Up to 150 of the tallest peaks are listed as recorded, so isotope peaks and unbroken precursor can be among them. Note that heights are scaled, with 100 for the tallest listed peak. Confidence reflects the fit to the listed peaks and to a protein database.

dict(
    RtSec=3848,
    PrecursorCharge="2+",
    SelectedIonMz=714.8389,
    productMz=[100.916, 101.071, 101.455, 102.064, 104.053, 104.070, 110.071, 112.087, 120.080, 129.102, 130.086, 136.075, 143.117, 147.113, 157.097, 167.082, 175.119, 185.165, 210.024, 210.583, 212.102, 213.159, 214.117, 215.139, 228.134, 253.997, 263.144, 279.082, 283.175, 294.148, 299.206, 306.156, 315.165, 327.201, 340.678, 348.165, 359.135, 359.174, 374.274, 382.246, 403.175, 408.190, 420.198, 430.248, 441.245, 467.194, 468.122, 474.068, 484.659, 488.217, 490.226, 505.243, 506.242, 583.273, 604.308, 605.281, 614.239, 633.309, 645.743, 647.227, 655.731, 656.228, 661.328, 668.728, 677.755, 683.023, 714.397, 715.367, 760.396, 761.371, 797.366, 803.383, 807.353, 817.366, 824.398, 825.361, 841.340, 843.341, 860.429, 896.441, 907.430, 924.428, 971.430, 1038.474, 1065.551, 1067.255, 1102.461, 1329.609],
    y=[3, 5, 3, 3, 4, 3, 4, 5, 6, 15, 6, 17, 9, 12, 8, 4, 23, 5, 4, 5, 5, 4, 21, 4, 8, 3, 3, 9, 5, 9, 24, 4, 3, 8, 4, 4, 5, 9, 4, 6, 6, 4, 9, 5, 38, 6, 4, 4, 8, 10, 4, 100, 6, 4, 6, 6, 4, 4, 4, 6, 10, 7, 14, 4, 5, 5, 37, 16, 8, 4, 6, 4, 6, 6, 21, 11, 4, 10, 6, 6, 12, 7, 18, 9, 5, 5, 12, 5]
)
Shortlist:
  VGGLMM[Oxidation]YGVPNM[Oxidation]K: very high, 99%
Elemental formula: C61H101N15O18S3; Theoretical neutral mass: 1427.6611 Da; Intensity explained: 60%; Order not shown by the fragments: none
Fragment ions:
m/z 505.24: y4
m/z 441.25: y4-64
m/z 299.21: a4
m/z 824.40: y7
m/z 214.12: b3
m/z 971.43: y8
m/z 136.08: immonium Y
m/z 129.10: a2
m/z 661.33: y6
m/z 1102.46: y9
m/z 147.11: y1
m/z 907.43: y8-64
m/z 825.36: b8
m/z 488.22: y4-17
m/z 1038.47: y9-64
m/z 279.08: int(MM[Oxidation])
m/z 294.15: y2
m/z 359.17: int(GGLM)
m/z 157.10: b2
m/z 327.20: b4
m/z 760.40: y7-64
m/z 228.13: int(GGL)
m/z 924.43: b9
m/z 896.44: a9
m/z 860.43: b9-64
m/z 467.19: int(M[Oxidation]YGV)
m/z 506.24: y4+i
m/z 605.28: b6
m/z 604.31: y5
m/z 797.37: a8
m/z 807.35: b8-18
m/z 130.09: y1-17
m/z 359.14: int(PNM[Oxidation])
m/z 212.10: int(PN)
m/z 1329.61: y12
m/z 104.05: immonium M
m/z 408.19: y3

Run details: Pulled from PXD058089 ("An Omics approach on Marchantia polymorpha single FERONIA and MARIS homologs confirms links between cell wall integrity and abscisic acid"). Sample origin: Marchantia polymorpha. The protease here was trypsin. The instrument was Q Exactive Plus, and the fragmentation method was HCD.